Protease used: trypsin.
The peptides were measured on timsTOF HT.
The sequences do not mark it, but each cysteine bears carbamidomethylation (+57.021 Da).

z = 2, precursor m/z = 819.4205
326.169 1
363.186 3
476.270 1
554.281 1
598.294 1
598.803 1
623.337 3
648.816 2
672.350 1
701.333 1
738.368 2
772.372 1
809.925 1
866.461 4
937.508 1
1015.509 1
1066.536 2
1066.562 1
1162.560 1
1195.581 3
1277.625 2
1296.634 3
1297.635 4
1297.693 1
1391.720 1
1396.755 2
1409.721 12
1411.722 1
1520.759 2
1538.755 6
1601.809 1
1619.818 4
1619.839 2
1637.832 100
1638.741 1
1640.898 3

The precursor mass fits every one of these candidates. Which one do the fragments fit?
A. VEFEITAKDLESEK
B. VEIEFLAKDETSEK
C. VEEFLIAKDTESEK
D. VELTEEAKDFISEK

D, namely VELTEEAKDFISEK. b and y ions matched in the spectrum: 3 for A, 5 for B, 3 for C and 16 for D.

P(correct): 0.99
Fragment annotation:
363.186  y3
476.270  y4
623.337  y5
738.368  y6
866.461  y7
937.508  y8
1066.536  y9
1195.581  y10
598.294  y10 2+
1296.634  y11
648.816  y11 2+
1409.721  y12
1538.755  y13
701.333  b6
772.372  b7
1162.560  b10
1520.759  y13-H2O
554.281  b5-H2O
1637.832  prec
1297.635  y11 M+1